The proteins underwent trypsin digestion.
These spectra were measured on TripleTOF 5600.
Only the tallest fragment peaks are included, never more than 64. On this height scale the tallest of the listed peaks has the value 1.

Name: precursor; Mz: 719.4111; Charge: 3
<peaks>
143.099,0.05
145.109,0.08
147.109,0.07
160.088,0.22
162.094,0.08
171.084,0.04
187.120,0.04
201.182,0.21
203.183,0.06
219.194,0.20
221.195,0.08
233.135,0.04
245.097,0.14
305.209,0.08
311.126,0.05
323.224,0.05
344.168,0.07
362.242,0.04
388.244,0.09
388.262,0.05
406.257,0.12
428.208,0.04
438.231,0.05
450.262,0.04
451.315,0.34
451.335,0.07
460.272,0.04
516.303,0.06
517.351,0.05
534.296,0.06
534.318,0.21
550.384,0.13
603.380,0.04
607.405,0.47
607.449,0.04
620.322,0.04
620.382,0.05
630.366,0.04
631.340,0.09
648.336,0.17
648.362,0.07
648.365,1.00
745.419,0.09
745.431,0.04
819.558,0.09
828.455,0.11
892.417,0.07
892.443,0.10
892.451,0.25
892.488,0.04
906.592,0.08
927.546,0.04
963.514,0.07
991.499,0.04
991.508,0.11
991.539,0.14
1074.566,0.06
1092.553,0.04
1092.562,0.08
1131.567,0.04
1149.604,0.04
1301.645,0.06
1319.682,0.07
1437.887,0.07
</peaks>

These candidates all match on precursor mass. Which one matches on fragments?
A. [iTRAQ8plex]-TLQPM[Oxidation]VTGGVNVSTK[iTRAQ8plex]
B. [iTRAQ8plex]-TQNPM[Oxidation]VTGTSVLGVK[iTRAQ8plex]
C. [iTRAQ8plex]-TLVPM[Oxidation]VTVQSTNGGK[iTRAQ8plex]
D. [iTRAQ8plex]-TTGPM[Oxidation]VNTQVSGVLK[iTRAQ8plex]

Candidate B: [iTRAQ8plex]-TQNPM[Oxidation]VTGTSVLGVK[iTRAQ8plex]. The b and y ions that match come to 2 for A, 13 for B, 2 for C and 3 for D.

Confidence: very high
Assignments:
cleaved tag	305.209
b1+	406.257
y1+	451.315
b2-H2O+	516.303
b2+	534.318
y2+	550.384
y3+	607.405
b3-NH3+	631.340
b3+	648.362
b4+	745.419
y5+	819.558
b5-CH4SO+	828.455
b5+	892.451
y6+	906.592
a6+	963.514
b6+	991.508
b7-H2O+	1074.566
b7+	1092.562
b8-H2O+	1131.567
b8+	1149.604